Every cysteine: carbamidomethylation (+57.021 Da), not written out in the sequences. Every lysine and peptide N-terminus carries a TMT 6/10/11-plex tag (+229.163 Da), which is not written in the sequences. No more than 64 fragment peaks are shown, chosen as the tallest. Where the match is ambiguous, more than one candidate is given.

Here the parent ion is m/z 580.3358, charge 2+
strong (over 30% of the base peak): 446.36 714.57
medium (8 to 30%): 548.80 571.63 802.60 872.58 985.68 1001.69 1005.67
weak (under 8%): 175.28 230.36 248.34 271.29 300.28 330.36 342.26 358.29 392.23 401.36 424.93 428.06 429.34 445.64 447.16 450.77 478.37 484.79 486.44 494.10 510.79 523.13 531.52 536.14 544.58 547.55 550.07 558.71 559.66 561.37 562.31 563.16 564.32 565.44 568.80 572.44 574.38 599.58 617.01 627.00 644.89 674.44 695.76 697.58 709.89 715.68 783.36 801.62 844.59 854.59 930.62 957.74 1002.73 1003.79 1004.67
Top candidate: QQLDSALR, probability 99%
Mods: only the fixed ones
Formula: C46[13C]4H87N14[15N]O16
Cleavages seen: 7 of 7
Organism: Mus musculus
Observed mass: 1158.657 Da
Peak identities: y1 (175.28); y2-NH3 (271.29); a1 (330.36); b1 (358.29); y4 (446.36); b2 (486.44); y5 (561.37); y5 13C (562.31); precursor-H2O 2+ (571.63); b3 (599.58); y6 (674.44); b4 (714.57); b4 13C (715.68); b5 (801.62); y7 (802.60); b6-H2O (854.59); b6 (872.58); b7 (985.68)

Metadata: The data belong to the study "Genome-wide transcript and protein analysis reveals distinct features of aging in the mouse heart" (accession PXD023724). The analysed material came from Mus musculus. Experimental condition: strain: Diversity Outbred; material: heart; mixed in run: 10 mice of ages 6, 12 and 18 months, both sexes. Proteins were proteolysed with trypsin. Acquired on Orbitrap Fusion with CID. Low-resolution MS/MS; allow 0.5 m/z on fragment masses.